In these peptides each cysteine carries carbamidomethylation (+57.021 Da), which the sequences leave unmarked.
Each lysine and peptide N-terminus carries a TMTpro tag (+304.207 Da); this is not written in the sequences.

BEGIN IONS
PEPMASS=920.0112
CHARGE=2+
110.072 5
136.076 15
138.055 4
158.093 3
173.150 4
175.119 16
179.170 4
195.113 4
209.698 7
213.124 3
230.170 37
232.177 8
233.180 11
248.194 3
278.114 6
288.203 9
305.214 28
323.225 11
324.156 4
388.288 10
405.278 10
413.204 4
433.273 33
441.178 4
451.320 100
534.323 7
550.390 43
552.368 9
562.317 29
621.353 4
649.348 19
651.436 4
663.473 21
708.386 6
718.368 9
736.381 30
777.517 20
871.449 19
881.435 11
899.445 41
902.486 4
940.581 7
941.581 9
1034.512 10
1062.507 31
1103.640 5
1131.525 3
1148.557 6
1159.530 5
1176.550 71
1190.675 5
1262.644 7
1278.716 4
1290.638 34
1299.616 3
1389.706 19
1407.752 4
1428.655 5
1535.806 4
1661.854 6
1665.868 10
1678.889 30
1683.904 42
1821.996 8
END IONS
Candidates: {"QESSYYNIVK": 0.99}
PTMs: only the fixed ones | Chemical formula: C71[13C]14H133N15[15N]4O25 | Precursor mass error: +0.4 ppm | Matched intensity: 64% | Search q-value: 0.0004 | Source protein: Xin actin-binding repeat-containing protein 2 (XIRP2, A4UGR9) | Location: 2388-2397 | Taxon: Homo sapiens
Annotation:
- y1, 451.320
- y2, 550.390
- y3, 663.473
- y4, 777.517
- y5, 940.581
- y6, 1103.640
- y7, 1190.675
- b1, 433.273
- b2, 562.317
- b3, 649.348
- b4, 736.381
- b5, 899.445
- b6, 1062.507
- b7, 1176.550
- b4-H2O, 718.368
- b5-H2O, 881.435
- b7-NH3, 1159.530
- a1, 405.278
- a2, 534.323
- a3, 621.353
- a4, 708.386
- a5, 871.449
- a6, 1034.512
- a7, 1148.557
- internal-YN, 278.114
- internal-YYN, 441.178
- immonium Y, 136.076
- intact tag, 305.214
- y5 isotope, 941.581

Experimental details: This sample is of Homo sapiens origin. Proteolytic enzyme: trypsin. The peptides were measured on Q Exactive HF-X. Fragment m/z values are singly charged equivalents where a charge could be assigned, and as recorded otherwise.